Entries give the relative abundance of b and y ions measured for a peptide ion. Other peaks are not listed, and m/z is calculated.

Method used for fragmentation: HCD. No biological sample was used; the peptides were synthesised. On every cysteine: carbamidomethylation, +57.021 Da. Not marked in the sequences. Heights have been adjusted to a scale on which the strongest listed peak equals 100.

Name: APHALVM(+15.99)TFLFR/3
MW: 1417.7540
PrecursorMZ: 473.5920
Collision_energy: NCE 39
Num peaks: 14
169.097 8 b2
175.119 67 y1
218.139 2 y3^2
306.156 28 b3
322.187 90 y2
377.193 26 b4
435.271 100 y3
490.277 34 b5
582.340 57 y4
589.346 33 b6
683.388 51 y5
736.381 5 b7
830.423 2 y6
837.429 2 b8

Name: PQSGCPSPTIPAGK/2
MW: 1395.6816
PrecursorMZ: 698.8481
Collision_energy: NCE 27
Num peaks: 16
147.113 7 y1
204.134 11 y2
226.119 41 b2
275.171 3 y3
313.151 13 b3
372.224 100 y4
530.203 23 b5
650.322 5 y13^2
683.409 10 y7
714.288 8 b7
867.493 30 y9
912.388 5 b9
1025.472 37 b10
1027.524 4 y10
1084.546 9 y11
1171.578 33 y12

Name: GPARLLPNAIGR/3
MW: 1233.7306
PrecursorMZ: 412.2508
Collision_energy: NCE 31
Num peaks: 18
155.081 9 b2
175.119 24 y1
226.119 4 b3
232.140 50 y2
248.156 8 b5^2
304.698 12 b6^2
314.182 57 y6^2
345.224 58 y3
353.224 22 b7^2
382.220 36 b4
416.262 70 y4
495.304 41 b5
530.305 72 y5
540.835 34 y10^2
608.388 98 b6
627.357 100 y6
819.484 11 b8
890.521 8 b9

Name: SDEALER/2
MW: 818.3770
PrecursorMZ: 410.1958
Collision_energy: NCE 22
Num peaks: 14
175.119 15 y1
203.066 71 b2
244.645 1 y4^2
304.162 23 y2
309.166 3 y5^2
332.109 22 b3
366.680 4 y6^2
403.146 10 b4
417.246 52 y3
488.283 73 y4
516.230 2 b5
617.325 100 y5
645.273 1 b6
732.352 16 y6

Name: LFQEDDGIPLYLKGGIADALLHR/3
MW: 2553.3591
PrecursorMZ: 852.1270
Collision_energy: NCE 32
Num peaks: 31
175.119 16 y1
261.160 22 b2
312.178 8 y2
389.218 13 b3
425.262 9 y3
518.261 4 b4
538.346 4 y4
575.838 12 y11^2
609.383 27 y5
632.380 5 y12^2
713.912 8 y13^2
724.410 9 y6
770.454 4 y14^2
795.447 22 y7
805.336 5 b7
818.980 100 y15^2
875.522 5 y16^2
904.033 11 y17^2
908.531 5 y8
918.420 3 b8
961.547 10 y18^2
965.553 12 y9
1019.060 19 y19^2
1022.574 68 y10
1083.581 20 y20^2
1128.557 4 b10
1147.611 9 y21^2
1150.669 22 y11
1263.753 18 y12
1426.817 4 y13
1636.953 14 y15

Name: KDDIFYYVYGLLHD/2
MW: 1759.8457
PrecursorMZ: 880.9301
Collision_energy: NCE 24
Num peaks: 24
244.129 16 b2
271.104 100 y2
359.156 22 b3
384.188 26 y3
472.240 37 b4
497.272 10 y4
554.293 31 y5
619.309 31 b5
717.357 50 y6
782.372 36 b6
814.411 73 b13^2
816.425 33 y7
945.435 22 b7
979.488 52 y8
1044.504 24 b8
1142.552 50 y9
1207.567 17 b9
1264.589 9 b10
1289.620 50 y10
1377.672 28 b11
1402.704 10 y11
1490.757 43 b12
1517.731 14 y12
1632.758 12 y13

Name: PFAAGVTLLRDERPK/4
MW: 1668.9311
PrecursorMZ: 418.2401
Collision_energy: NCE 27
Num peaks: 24
147.113 2 y1
244.166 1 y2
245.128 7 b2
265.158 10 y4^2
316.166 9 b3
322.672 2 y5^2
342.873 2 y8^3
376.556 10 y9^3
387.203 4 b4
400.722 2 y6^2
444.224 29 b5
457.264 30 y7^2
513.806 41 y8^2
513.808 41 b10^2
529.309 5 y4
543.293 7 b6
564.330 100 y9^2
571.322 3 b11^2
613.864 3 y10^2
642.375 9 y11^2
644.336 2 y5
644.340 2 b7
677.894 9 y12^2
713.412 3 y13^2

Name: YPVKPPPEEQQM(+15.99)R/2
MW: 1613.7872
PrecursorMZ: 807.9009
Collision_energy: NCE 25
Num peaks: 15
261.123 14 b2
360.192 25 b3
467.208 1 y7^2
488.287 52 b4
564.261 20 y9^2
585.340 3 b5
628.309 18 y10^2
677.843 3 y11^2
707.314 2 y5
726.369 6 y12^2
933.409 2 y7
1030.462 9 y8
1127.515 100 y9
1255.610 4 y10
1354.678 2 y11